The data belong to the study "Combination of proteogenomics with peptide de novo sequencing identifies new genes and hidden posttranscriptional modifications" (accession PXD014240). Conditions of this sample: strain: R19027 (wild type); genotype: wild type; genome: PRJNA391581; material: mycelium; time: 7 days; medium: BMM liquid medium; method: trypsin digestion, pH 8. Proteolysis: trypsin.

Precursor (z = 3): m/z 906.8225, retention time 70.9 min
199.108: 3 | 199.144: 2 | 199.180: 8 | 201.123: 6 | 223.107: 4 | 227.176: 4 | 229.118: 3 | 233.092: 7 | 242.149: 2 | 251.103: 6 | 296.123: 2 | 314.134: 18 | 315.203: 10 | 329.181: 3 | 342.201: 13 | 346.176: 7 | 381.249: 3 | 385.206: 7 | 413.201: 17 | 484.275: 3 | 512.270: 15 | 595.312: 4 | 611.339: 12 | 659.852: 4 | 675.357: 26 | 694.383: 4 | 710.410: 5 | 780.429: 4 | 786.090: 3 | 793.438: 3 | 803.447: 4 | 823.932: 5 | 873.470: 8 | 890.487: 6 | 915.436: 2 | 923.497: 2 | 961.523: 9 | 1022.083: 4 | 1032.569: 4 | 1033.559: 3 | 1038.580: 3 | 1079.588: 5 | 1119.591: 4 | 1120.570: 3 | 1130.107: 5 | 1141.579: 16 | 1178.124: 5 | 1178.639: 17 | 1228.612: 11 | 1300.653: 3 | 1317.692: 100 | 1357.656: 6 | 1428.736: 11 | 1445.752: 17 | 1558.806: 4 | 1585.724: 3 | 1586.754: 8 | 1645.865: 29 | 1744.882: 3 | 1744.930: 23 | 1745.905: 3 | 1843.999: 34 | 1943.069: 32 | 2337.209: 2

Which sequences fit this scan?
YSLPTDVVVVSLQPTSAASKPQFQR
Match confidence: secure
Other contenders: none in contention

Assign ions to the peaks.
[(199.108, "internal PT"), (199.144, "internal VV"), (201.123, "internal SL"), (223.107, "a(2)"), (233.092, "b(2)-H2O"), (242.149, "internal LQ"), (251.103, "b(2)"), (296.123, "internal PTD-H2O"), (314.134, "internal PTD"), (329.181, "internal SLQ"), (346.176, "b(3)-H2O"), (413.201, "internal PTDV"), (512.270, "internal PTDVV"), (611.339, "internal PTDVVV"), (675.357, "y(5)"), (803.447, "y(6)"), (890.487, "y(7)"), (961.523, "y(8)"), (1032.569, "y(9)"), (1119.591, "y(10)"), (1178.124, "y(22)++"), (1300.653, "y(12)-NH3"), (1317.692, "y(12)"), (1428.736, "y(13)-NH3"), (1445.752, "y(13)"), (1645.865, "y(15)"), (1744.930, "y(16)"), (1843.999, "y(17)"), (1943.069, "y(18)")]

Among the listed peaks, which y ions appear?
y5, y6, y7, y8, y9, y10, y12, y13, y15, y16, y17, y18 and y22.

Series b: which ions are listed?
b2.